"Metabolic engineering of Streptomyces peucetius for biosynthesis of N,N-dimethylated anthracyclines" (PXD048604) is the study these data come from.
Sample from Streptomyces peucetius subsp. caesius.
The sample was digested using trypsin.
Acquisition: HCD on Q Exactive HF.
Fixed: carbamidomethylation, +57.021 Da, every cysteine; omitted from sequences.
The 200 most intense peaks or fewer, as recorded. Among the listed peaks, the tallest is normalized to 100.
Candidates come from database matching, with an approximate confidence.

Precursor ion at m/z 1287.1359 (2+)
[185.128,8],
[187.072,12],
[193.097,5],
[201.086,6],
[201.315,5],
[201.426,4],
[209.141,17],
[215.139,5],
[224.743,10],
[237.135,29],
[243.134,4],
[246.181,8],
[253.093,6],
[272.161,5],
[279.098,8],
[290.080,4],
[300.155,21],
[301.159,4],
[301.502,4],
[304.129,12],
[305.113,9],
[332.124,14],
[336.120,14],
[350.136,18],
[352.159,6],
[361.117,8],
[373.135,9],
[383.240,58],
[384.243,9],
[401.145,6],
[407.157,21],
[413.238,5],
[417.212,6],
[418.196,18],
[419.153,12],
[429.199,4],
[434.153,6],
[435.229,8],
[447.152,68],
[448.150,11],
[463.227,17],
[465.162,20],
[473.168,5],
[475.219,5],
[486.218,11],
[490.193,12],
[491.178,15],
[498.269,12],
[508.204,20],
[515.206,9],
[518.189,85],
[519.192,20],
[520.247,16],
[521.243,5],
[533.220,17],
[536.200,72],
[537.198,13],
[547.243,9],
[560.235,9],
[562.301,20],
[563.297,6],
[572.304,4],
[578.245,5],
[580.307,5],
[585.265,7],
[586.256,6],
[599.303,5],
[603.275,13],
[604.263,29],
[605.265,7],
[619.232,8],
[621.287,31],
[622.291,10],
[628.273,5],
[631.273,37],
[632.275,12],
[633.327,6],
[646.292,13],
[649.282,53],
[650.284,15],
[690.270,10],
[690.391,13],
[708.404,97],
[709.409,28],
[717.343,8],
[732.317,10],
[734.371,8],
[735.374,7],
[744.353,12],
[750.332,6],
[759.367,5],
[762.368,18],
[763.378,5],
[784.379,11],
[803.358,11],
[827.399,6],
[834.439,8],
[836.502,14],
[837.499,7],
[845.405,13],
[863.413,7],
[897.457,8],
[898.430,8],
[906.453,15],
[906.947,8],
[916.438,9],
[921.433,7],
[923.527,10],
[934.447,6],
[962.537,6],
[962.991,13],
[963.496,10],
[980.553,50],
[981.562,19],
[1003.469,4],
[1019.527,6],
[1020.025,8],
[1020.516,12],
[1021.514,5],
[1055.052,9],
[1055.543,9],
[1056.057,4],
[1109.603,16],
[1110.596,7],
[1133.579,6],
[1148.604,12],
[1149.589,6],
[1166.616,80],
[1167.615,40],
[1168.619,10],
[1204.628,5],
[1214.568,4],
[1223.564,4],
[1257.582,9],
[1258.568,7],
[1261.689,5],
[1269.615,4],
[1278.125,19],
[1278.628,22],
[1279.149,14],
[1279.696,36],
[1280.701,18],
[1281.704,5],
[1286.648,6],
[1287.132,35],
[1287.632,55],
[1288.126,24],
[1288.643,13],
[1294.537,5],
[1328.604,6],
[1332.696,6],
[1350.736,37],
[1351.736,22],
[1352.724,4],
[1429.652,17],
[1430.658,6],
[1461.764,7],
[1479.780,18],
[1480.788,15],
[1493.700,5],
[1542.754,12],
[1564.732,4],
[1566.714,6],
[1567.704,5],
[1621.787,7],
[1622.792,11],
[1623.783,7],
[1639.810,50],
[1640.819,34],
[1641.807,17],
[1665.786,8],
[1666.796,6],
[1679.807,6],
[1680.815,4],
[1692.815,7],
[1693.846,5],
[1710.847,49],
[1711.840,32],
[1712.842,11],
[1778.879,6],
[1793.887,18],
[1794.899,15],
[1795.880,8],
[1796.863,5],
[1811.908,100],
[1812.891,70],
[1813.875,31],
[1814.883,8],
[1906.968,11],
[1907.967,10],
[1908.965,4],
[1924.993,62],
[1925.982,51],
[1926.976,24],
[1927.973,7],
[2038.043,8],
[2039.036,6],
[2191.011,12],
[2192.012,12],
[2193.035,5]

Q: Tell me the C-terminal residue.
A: Lysine, symbol K.

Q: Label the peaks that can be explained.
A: 246.18 y(2) +VK, 383.24 y(3) +H, 498.27 y(4) +D, 708.40 y(6) +PL, 836.50 y(7) +K, 923.53 y(8) +S, 980.55 y(9) +G, 1109.60 y(10) +E, 1166.62 y(11) +G, 1279.70 y(12) +L, 1350.74 y(13) +A, 1479.78 y(14) +E, 1639.81 y(15) +C, 1710.85 y(16) +A, 1811.91 y(17) +T, 906.45 y(17)++, 1924.99 y(18) +I, 962.99 y(18)++, 2038.04 y(19) +I, 1019.53 y(19)++, 1055.05 y(20)++ +A, 187.07 b(2) +EG, 350.14 b(3) +Y, 465.16 b(4) +D, 536.20 b(5) +A, 649.28 b(6) +I, 762.37 b(7) +I, 863.41 b(8) +T, 934.45 b(9) +A, 2191.01 b(21), 690.39 y(6)-H2O, 962.54 y(9)-H2O, 1148.60 y(11)-H2O, 1149.59 y(11)-NH3, 1261.69 y(12)-H2O, 1461.76 y(14)-H2O, 1621.79 y(15)-H2O, 1622.79 y(15)-NH3, 1793.89 y(17)-H2O, 897.46 y(17)-H2O++, 1906.97 y(18)-H2O, 332.12 b(3)-H2O, 447.15 b(4)-H2O, 518.19 b(5)-H2O, 631.27 b(6)-H2O, 744.35 b(7)-H2O, 845.41 b(8)-H2O, 916.44 b(9)-H2O, 508.20 a(5), 621.29 a(6), 734.37 a(7), 1278.13 prec-H2O++, 1287.13 prec++, 185.13 int(AI), 201.09 int(EA), 209.14 int(HV-CO), 215.14 int(IT), 237.14 int(HV), 253.09 int(DH), 279.10 int(YD), 290.08 int(CE), 300.16 int(DAI), 336.12 int(GYD), 352.16 int(DHV), 361.12 int(ACE), 407.16 int(GYDA), 413.24 int(DAII), 463.23 int(PLDH), 562.30 int(PLDHV), 301.16 int(DAI) isotope, 384.24 y(3) isotope, 519.19 b(5)-H2O isotope, 537.20 b(5) isotope, 622.29 a(6) isotope, 632.28 b(6)-H2O isotope, 650.28 b(6) isotope, 709.41 y(6) isotope, 735.37 a(7) isotope, 763.38 b(7) isotope, 837.50 y(7) isotope, 906.95 y(17)++ isotope, 963.50 y(18)++ isotope, 981.56 y(9) isotope, 1020.03 y(19)++ isotope, 1167.62 y(11) isotope, 1168.62 y(11) 2nd isotope, 1278.63 prec-H2O++ isotope, 1280.70 y(12) isotope, 1281.70 y(12) 2nd isotope, 1287.63 prec++ isotope, 1288.13 prec++ 2nd isotope, 1351.74 y(13) isotope, 1480.79 y(14) isotope, 1623.78 y(15)-NH3 isotope, 1640.82 y(15) isotope, 1711.84 y(16) isotope, 1712.84 y(16) 2nd isotope, 1794.90 y(17)-H2O isotope, 1907.97 y(18)-H2O isotope, 1908.97 y(18)-H2O 2nd isotope, 1925.98 y(18) isotope, 1926.98 y(18) 2nd isotope, 1927.97 y(18) 3rd isotope, 2039.04 y(19) isotope, 2192.01 b(21) isotope

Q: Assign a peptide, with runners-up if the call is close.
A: EGYDAIITACEALGEGSKPLDHVK 0.99

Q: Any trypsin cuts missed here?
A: None were missed.

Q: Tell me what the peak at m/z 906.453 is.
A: At m/z 906.453: y(17)++, corresponding to the last 17 residues (TACEALGEGSKPLDHVK), charge 2+.